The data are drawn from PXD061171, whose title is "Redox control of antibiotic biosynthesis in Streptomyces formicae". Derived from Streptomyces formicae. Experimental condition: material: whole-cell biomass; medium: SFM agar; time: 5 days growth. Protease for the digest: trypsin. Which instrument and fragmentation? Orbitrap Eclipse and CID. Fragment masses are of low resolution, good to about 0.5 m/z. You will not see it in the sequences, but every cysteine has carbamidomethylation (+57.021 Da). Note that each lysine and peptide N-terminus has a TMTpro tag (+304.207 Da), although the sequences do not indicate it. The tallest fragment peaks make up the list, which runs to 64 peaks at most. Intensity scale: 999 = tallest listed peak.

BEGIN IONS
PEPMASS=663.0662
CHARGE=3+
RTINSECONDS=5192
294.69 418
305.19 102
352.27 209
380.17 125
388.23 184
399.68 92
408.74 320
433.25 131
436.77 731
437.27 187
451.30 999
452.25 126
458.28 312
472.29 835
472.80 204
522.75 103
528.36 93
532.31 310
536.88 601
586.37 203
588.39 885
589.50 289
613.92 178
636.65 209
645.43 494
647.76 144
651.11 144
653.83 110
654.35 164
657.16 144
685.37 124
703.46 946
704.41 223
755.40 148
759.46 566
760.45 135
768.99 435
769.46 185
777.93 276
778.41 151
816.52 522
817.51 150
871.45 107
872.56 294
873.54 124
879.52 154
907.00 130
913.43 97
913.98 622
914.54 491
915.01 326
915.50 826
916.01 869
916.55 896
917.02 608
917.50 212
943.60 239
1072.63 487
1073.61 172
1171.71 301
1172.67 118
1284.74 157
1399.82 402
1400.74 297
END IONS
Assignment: QVLNLAEVIDHK, 0.99
Modified residues: only the fixed ones
Calculated monoisotopic mass: 1986.1759 Da
Mass error: +0.4 ppm
Intensity explained: 63%
Protein match: Oxidoreductase, Gfo/Idh/MocA family (KY5_1070c, A0A291Q3J5)
Taxon: Streptomyces formicae
Measured neutral mass: 1986.177 Da
Residues the ladder does not order: none
Assigned peaks:
- 294.69: y2^2
- 352.27: y3^2
- 408.74: y4^2
- 433.25: b1
- 451.30: y1
- 452.25: y1 iso1
- 458.28: y5^2
- 472.29: b6^2
- 522.75: y6^2
- 532.31: b2
- 536.88: b7^2
- 586.37: b8^2
- 588.39: y2
- 589.50: y2 iso1
- 645.43: b3
- 657.16: precursor-H2O^3
- 685.37: y3-H2O
- 703.46: y3
- 704.41: y3 iso1
- 759.46: b4
- 760.45: b4 iso1
- 768.99: b11^2
- 777.93: y11^2
- 816.52: y4
- 817.51: y4 iso1
- 872.56: b5
- 873.54: b5 iso1
- 915.50: y5
- 943.60: b6
- 1072.63: b7
- 1073.61: b7 iso1
- 1171.71: b8
- 1172.67: b8 iso1
- 1284.74: b9
- 1399.82: b10
- 1400.74: b10 iso1